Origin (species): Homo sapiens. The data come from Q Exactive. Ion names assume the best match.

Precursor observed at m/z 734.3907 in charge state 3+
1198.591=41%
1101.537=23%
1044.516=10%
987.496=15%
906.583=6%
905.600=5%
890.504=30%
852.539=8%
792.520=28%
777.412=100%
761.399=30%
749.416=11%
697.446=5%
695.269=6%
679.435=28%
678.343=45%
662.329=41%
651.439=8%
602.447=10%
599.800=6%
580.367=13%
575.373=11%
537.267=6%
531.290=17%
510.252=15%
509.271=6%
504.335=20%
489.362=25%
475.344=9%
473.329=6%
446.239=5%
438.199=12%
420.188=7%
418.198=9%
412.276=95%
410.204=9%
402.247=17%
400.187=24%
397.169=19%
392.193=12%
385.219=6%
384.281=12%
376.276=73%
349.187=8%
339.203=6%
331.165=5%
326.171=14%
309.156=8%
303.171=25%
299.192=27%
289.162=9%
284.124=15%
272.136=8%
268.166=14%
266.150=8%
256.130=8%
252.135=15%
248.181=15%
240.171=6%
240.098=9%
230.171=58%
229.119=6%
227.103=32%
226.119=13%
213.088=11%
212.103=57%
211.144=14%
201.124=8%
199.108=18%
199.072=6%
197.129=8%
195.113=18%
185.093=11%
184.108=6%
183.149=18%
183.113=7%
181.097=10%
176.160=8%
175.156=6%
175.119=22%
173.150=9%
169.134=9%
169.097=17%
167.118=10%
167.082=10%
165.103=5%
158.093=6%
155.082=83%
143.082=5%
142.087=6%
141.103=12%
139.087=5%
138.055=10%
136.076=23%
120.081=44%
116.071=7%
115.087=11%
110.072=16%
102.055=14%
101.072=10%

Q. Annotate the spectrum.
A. 175.119 = y1 +R; 289.162 = y2 +N; 402.247 = y3 +L; 531.290 = y4 +E; 266.150 = y4(2+); 662.329 = y5 +M; 761.399 = y6 +V; 987.496 = y8 +PE; 1044.516 = y9 +G; 1101.537 = y10 +G; 1198.591 = y11 +P; 599.800 = y11(2+); 397.169 = b1 +[TMT6plex]-S[Phospho]; 510.252 = b2 +L; 678.343 = b4 +PA; 777.412 = b5 +V; 890.504 = b6 +L; 158.093 = y1-NH3; 272.136 = y2-NH3; 385.219 = y3-NH3; 412.276 = b2-H3PO4; 580.367 = b4-H3PO4; 679.435 = b5-H3PO4; 792.520 = b6-H3PO4; 905.600 = b7-H3PO4; 749.416 = a5; 212.103 = int PGG; 268.166 = int PAV; 284.124 = int GPE; 309.156 = int PGGP; 326.171 = int PEV; 438.199 = int PGGPE; 537.267 = int PGGPEV; 102.055 = E immonium; 230.171 = intact tag

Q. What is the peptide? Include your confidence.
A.
#1 [TMT6plex]-S[Phospho]LPAVLLPGGPEVMELNR 99%